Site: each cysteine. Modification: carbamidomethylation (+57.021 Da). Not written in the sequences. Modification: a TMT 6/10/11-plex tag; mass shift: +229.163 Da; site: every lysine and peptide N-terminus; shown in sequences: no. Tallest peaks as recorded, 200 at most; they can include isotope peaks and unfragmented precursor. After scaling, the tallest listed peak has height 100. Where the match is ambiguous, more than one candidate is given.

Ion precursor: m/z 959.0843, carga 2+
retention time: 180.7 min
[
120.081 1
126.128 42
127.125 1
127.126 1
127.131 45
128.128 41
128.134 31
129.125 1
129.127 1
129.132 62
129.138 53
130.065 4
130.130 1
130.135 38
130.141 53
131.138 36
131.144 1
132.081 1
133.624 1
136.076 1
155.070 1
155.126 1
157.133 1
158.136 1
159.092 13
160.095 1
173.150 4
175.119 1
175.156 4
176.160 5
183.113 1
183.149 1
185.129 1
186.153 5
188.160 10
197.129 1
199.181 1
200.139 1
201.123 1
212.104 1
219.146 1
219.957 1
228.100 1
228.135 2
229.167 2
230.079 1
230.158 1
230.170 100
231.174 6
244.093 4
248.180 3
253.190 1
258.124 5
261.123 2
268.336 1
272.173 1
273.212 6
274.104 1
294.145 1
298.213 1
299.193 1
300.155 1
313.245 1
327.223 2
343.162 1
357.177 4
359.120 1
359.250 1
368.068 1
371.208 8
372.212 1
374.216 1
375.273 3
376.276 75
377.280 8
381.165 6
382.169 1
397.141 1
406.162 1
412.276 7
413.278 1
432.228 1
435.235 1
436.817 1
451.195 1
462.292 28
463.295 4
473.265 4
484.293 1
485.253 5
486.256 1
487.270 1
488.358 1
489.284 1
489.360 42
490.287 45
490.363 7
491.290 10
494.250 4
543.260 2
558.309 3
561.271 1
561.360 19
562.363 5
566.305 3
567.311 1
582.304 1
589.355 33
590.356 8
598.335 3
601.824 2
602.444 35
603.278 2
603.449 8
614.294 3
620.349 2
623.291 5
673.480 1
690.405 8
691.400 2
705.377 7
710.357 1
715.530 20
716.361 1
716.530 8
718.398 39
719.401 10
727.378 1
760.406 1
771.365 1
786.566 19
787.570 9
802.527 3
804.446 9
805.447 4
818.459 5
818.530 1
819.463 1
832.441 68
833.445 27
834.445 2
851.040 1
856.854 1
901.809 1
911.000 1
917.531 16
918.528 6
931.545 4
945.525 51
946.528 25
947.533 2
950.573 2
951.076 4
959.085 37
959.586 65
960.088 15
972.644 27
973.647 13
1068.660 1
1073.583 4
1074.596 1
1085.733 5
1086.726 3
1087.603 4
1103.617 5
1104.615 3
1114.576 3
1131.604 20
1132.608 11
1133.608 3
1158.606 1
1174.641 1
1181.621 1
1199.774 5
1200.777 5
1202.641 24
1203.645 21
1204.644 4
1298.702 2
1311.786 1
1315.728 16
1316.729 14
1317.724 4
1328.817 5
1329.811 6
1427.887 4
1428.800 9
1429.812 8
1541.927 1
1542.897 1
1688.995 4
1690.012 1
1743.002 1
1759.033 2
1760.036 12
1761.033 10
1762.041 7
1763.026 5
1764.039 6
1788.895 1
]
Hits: {"PYVENIWALLLK": "99%"}
Mods: only the fixed ones; Elemental formula: C88[13C]8H151N17[15N]2O21; Calculated mass: 1916.1541 Da; Explained intensity: 87%; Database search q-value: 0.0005; Measured neutral mass: 1916.154 Da
Explained peaks: [(126.128, "reporter ion"), (127.125, "reporter ion"), (127.126, "reporter ion"), (127.131, "reporter ion"), (128.128, "reporter ion"), (128.134, "reporter ion"), (129.125, "reporter ion"), (129.127, "reporter ion"), (129.132, "reporter ion"), (129.138, "reporter ion"), (130.130, "reporter ion"), (130.135, "reporter ion"), (130.141, "reporter ion"), (131.138, "reporter ion"), (131.144, "reporter ion"), (136.076, "immonium Y"), (157.133, "int. AL-CO"), (159.092, "immonium W"), (160.095, "immonium W M+1"), (185.129, "int. AL"), (200.139, "int. NI-CO"), (228.135, "int. NI"), (230.170, "intact tag"), (231.174, "intact tag M+1"), (244.093, "int. EN"), (258.124, "int. WA"), (298.213, "int. ALL"), (327.223, "b_1"), (343.162, "int. VEN"), (357.177, "int. ENI"), (359.250, "y_1-NH3"), (371.208, "int. IWA"), (372.212, "int. IWA M+1"), (376.276, "y_1"), (377.280, "y_1 M+1"), (462.292, "a_2"), (463.295, "a_2 M+1"), (484.293, "int. IWAL"), (485.253, "int. NIWA"), (486.256, "int. NIWA M+1"), (489.360, "y_2"), (490.287, "b_2"), (490.363, "y_2 M+1"), (491.290, "b_2 M+1"), (543.260, "int. ENIW"), (561.360, "a_3"), (562.363, "a_3 M+1"), (589.355, "b_3"), (590.356, "b_3 M+1"), (602.444, "y_3"), (603.449, "y_3 M+1"), (690.405, "a_4"), (715.530, "y_4"), (716.530, "y_4 M+1"), (718.398, "b_4"), (719.401, "b_4 M+1"), (786.566, "y_5"), (787.570, "y_5 M+1"), (804.446, "a_5"), (805.447, "a_5 M+1"), (832.441, "b_5"), (833.445, "b_5 M+1"), (834.445, "b_5 M+2"), (917.531, "a_6"), (918.528, "a_6 M+1"), (945.525, "b_6"), (946.528, "b_6 M+1"), (947.533, "b_6 M+2"), (950.573, "prec-NH3^2+"), (951.076, "prec-NH3^2+ M+1"), (959.085, "prec^2+"), (959.586, "prec^2+ M+1"), (960.088, "prec^2+ M+2"), (972.644, "y_6"), (973.647, "y_6 M+1"), (1085.733, "y_7"), (1103.617, "a_7"), (1104.615, "a_7 M+1"), (1114.576, "b_7-NH3"), (1131.604, "b_7"), (1132.608, "b_7 M+1"), (1133.608, "b_7 M+2"), (1174.641, "a_8"), (1199.774, "y_8"), (1200.777, "y_8 M+1"), (1202.641, "b_8"), (1203.645, "b_8 M+1"), (1204.644, "b_8 M+2"), (1298.702, "b_9-NH3"), (1311.786, "y_9-NH3"), (1315.728, "b_9"), (1316.729, "b_9 M+1"), (1317.724, "b_9 M+2"), (1328.817, "y_9"), (1329.811, "y_9 M+1"), (1427.887, "y_10"), (1428.800, "b_10"), (1429.812, "b_10 M+1")]

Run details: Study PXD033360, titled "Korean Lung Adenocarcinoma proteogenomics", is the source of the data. The sample was obtained from Homo sapiens. Recorded for this sample: material: lung tissue; clinical group: never-smoker lung adenocarcinoma without EGFR or ALK alteration; extract: tryptic peptides, high-pH reversed-phase fraction, global proteome; fraction: 8. Proteolytic enzyme: trypsin. The instrument was Q Exactive, and the fragmentation method was HCD.